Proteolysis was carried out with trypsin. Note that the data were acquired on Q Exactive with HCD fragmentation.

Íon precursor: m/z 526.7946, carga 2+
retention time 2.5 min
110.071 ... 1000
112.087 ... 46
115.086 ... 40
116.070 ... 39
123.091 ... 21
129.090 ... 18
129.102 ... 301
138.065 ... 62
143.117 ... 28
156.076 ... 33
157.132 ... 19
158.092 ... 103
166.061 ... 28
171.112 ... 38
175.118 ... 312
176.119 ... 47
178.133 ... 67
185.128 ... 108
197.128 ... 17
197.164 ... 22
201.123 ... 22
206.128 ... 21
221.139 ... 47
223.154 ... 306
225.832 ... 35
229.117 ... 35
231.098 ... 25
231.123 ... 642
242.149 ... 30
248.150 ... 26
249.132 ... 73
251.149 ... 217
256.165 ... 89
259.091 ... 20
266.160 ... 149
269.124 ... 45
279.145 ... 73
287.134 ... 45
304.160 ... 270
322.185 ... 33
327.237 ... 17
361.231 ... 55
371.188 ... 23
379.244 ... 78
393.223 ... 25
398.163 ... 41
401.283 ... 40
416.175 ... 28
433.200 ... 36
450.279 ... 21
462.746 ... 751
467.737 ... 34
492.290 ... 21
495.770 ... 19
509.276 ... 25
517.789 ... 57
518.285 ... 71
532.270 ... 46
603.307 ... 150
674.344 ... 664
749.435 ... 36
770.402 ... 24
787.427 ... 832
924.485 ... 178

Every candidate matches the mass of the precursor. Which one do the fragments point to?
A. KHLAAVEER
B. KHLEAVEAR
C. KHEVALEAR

Select A (KHLAAVEER).

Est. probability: 99%
Assigned peaks: immonium H (110.071), y7+ (787.427), y8++ (462.746), y6+ (674.344), y1+ (175.118), int. HL-CO (223.154), y2+ (304.160), int. HL (251.149), y8+ (924.485), y5+ (603.307), b2+ (266.160), int. LA (185.128), y1-NH3+ (158.092), int. LAA (256.165), b3+ (379.244), b2-NH3+ (249.132), prec-NH3++ (518.285), prec-H2O++ (517.789), b3-H2O+ (361.231), immonium R-NH3 (112.087), y4+ (532.270), y2-NH3+ (287.134), int. AV (171.112), y3+ (433.200), int. VE (229.117), int. HLA (322.185), int. AAV (242.149), y3-NH3+ (416.175), int. AV-CO (143.117), b2-H2O+ (248.150), int. HLAA (393.223), int. EE-CO (231.098), y7-NH3+ (770.402), int. AAVE (371.188), int. VE-CO (201.123), b4+ (450.279), int. EE (259.091), int. LA-CO (157.132)